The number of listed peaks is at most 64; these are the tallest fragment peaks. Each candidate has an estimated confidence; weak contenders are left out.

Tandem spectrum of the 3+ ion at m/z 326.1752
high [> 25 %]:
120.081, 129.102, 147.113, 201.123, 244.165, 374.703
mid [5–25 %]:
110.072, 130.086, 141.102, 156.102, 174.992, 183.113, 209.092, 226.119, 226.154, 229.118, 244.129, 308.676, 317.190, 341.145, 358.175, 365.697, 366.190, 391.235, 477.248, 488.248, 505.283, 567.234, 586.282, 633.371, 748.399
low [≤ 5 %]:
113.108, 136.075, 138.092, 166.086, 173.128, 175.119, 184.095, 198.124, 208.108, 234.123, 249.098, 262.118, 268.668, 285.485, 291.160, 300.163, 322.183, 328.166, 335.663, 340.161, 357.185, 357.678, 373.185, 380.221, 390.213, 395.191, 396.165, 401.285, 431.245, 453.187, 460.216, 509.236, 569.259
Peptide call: DLDKNFPK
Posterior probability: 99%
Modifications: none; Chemical formula: C44H69N11O14; Calculated monoisotopic mass: 975.5025 Da; Share of listed intensity explained: 71%; Bond coverage: 6 of 7; Source protein: Protein-lysine methyltransferase METTL21C (METTL21C, Q5VZV1); Residues: 175-182; Neutral mass: 975.504 Da
Ions assigned:
147.113 → y1
244.165 → y2
391.235 → y3
633.371 → y5
317.190 → y5^2
748.399 → y6
374.703 → y6^2
431.245 → y7^2
229.118 → b2
586.282 → b5
129.102 → y1-18
130.086 → y1-17
226.154 → y2-18
488.248 → y4-17
308.676 → y5-17^2
365.697 → y6-18^2
366.190 → y6-17^2
569.259 → b5-17
358.175 → b6-18^2
201.123 → a2
234.123 → NF-28 internal
244.129 → DK internal
262.118 → NF internal
390.213 → KNF internal
120.081 → imm. F

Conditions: The sample originates from Homo sapiens. The fragments were produced by HCD.